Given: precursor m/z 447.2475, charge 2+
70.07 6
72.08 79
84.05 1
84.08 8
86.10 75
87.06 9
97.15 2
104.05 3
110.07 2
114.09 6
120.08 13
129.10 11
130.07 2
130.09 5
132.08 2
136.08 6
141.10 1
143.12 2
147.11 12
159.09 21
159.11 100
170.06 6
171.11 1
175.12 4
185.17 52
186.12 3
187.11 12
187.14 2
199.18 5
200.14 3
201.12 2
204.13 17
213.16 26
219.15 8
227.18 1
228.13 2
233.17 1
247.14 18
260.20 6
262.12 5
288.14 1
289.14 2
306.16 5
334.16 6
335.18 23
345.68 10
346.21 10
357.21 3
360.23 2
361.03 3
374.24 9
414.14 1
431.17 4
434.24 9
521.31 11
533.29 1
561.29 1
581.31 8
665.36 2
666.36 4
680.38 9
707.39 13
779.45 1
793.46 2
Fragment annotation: y1 +K at 147.11, y2 +L at 260.20, y3 +N at 374.24, y4 +F at 521.31, y5 +W at 707.39, b2 +SV at 187.11, y1-H2O at 129.10, y1-NH3 at 130.09, y3-NH3 at 357.21, y5-NH3^2 at 345.68, a2 at 159.11, int. NL-CO at 200.14, int. NL at 228.13, int. FN at 262.12, int. WF-CO at 306.16, int. WF at 334.16, int. WFNL at 561.29, imm. V at 72.08, imm. K-NH3 at 84.08, imm. L/I at 86.10, imm. N at 87.06, imm. F at 120.08, imm. W at 159.09
Proposed sequence: SVWFNLK (99%)
Mods: none
Elemental formula: C44H64N10O10
Calculated monoisotopic mass: 892.4807 Da
Error: -0.3 ppm
Explained intensity: 61%
Cleavages seen: 5 of 6
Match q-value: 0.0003
From protein: Small ribosomal subunit protein uS5m (Mrps5, Q99N87)
Protein positions: 422-428
Measured neutral mass: 892.480 Da
Residues whose order the peaks leave open: S1-V2
Likely also present: VLVFVMGK, 2+, precursor 446.77. Ions: y2 at 204.13, b2 at 213.16, y3 at 335.18, y4 at 434.24, y5 at 581.31, y6 at 680.38, y7 at 793.46

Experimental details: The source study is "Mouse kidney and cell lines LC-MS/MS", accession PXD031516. Sample: Mus musculus. The enzyme used for digestion was trypsin. Fragmented by HCD.